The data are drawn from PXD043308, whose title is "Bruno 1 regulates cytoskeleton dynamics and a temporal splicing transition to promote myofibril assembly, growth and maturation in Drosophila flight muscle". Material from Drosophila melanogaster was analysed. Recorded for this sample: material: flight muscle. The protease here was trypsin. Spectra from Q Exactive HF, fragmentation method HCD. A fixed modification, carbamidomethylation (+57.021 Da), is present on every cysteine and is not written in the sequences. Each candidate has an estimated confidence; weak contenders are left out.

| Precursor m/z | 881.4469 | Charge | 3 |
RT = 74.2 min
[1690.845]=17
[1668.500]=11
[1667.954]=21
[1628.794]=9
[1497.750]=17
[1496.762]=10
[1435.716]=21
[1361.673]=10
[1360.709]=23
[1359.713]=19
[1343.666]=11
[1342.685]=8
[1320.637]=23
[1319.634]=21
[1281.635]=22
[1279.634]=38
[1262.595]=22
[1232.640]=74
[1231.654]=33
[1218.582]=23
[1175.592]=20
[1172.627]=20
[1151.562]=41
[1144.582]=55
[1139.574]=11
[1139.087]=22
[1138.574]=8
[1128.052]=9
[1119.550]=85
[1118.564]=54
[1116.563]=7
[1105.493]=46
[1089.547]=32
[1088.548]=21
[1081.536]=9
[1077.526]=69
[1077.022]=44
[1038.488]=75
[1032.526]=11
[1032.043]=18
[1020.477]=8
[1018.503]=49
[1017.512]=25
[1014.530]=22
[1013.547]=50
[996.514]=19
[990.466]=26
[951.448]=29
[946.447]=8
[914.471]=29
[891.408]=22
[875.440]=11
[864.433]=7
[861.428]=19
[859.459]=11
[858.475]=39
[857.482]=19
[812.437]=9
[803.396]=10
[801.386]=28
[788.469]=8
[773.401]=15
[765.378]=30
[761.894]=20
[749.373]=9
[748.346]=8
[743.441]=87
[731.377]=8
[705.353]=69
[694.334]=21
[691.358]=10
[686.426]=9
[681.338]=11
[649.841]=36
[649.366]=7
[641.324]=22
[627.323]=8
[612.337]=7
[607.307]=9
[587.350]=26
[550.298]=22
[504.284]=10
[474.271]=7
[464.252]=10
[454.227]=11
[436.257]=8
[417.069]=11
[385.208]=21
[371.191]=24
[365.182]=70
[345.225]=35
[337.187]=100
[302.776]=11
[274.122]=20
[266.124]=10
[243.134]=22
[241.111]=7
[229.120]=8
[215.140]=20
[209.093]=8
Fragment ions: 345.225 y3 +GIR, 474.271 y4 +E, 587.350 y5 +L, 686.426 y6 +V, 743.441 y7 +G, 857.482 y8 +N, 1017.512 y9 +C, 1118.564 y10 +T, 1231.654 y11 +L, 1359.713 y12 +Q, 1496.762 y13 +H, 1032.526 y18(2+), 1139.574 y20(2+) +VD, 209.093 b2 +(-17.03)-QP, 365.182 b4 +GV, 464.252 b5 +V, 1342.685 y12-NH3, 1081.536 y19-NH3(2+), 337.187 a4, 436.257 a5, 875.440 precursor-H2O(3+), 1360.709 y12 isotope
Assignment: (-17.03)-QPGVVDAHLVM(+15.99)HQLTCNGVLEGIR, 0.99
Mods: cyclisation to pyroglutamate on the N-terminus and oxidation on M11 | Formula: C113H184N34O35S2 | Matched intensity: 25% | Bonds covered: 15 of 23 | Neutral mass: 2641.319 Da